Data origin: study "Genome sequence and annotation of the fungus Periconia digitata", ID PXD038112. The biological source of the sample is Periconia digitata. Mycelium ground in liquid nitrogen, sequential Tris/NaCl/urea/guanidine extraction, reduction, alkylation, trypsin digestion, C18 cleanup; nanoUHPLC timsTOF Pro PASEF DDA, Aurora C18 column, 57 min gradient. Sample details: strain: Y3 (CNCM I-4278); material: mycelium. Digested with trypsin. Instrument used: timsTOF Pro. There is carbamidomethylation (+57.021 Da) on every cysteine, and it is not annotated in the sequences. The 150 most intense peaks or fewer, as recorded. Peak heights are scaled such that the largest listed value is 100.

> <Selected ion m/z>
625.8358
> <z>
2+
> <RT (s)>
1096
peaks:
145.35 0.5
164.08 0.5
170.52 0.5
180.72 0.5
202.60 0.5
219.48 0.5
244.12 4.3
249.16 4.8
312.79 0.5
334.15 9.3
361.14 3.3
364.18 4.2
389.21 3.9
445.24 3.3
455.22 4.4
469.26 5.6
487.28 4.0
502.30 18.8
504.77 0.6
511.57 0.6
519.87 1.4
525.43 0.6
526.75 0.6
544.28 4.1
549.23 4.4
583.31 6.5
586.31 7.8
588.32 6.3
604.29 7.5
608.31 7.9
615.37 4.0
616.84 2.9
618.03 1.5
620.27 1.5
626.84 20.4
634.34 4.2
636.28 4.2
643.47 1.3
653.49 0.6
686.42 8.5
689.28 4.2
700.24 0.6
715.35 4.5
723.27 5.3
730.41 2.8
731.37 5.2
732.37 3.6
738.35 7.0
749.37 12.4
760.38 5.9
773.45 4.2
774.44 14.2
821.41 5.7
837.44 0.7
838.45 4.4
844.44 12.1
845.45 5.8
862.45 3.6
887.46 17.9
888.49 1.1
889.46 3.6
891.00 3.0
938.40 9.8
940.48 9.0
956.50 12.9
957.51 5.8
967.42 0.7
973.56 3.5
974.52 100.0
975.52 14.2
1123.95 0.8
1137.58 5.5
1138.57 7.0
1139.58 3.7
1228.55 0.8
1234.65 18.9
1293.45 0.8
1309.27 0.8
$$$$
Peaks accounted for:
389.21 → y3 +QNK
502.30 → y4 +L
686.42 → y6 +AL
773.45 → y7 +S
974.52 → y9 +SN
1137.58 → y10 +Y
364.18 → b3 +LYS
749.37 → b7
244.12 → y2-17
956.50 → y9-18
731.37 → b7-18
844.44 → b8-18
249.16 → a2
732.37 → b7-18 iso1
845.45 → b8-18 iso1
957.51 → y9-18 iso1
975.52 → y9 iso1
Putative peptide: LYSNSALLQNK [high, 99%]
Modifications: none; Molecular formula: C55H91N15O18; Explained intensity: 46%; Bond coverage: 7 of 10; Protein match: peptidylprolyl isomerase (PDIGIT_LOCUS15619, A0A9W4XZF4); Organism: Periconia digitata